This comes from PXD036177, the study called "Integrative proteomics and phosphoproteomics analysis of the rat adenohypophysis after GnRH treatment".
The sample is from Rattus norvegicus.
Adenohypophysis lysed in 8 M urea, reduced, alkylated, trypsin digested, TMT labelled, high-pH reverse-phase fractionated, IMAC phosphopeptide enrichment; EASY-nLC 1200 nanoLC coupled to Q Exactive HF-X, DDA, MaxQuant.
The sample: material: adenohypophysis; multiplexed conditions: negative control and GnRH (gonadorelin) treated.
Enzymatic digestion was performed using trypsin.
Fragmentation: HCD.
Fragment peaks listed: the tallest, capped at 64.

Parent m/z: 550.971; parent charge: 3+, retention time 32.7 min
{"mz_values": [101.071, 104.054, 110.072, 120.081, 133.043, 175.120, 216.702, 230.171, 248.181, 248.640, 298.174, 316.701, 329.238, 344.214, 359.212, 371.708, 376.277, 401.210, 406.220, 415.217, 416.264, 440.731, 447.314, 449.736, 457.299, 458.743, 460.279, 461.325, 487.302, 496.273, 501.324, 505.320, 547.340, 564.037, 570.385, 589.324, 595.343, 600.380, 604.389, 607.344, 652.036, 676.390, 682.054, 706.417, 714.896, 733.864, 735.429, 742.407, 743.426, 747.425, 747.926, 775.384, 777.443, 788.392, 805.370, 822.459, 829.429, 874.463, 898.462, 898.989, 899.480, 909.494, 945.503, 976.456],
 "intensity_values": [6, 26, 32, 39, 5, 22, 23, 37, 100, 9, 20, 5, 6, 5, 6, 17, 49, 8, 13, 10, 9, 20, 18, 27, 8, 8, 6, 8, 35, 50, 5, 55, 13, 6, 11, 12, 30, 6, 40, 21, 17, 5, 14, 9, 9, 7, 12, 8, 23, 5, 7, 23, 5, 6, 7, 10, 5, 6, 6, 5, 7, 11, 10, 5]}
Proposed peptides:
1. [+229.1629]-EHVFSSMVEK[+229.1629] (99%)
PTMs: a TMT 6/10/11-plex tag on the N-terminus and a TMT 6/10/11-plex tag on K10; Intensity explained: 48%; Bond coverage: 9 of 9; Protein: Activating signal cointegrator 1 complex subunit 3 (Ascc3, F1LPQ2); Organism: Rattus norvegicus; Order not shown by the fragments: none
Fragment annotation: 376.277 = y1, 505.320 = y2, 604.389 = y3, 735.429 = y4, 822.459 = y5, 909.494 = y6, 359.212 = b1, 496.273 = b2, 248.640 = b2²⁺, 595.343 = b3, 298.174 = b3²⁺, 742.407 = b4, 371.708 = b4²⁺, 458.743 = b6²⁺, 406.220 = b5-H2O²⁺, 898.462 = b6-H2O, 449.736 = b6-H2O²⁺, 104.054 = Imm-M, 110.072 = Imm-H, 120.081 = Imm-F, 230.171 = whole tag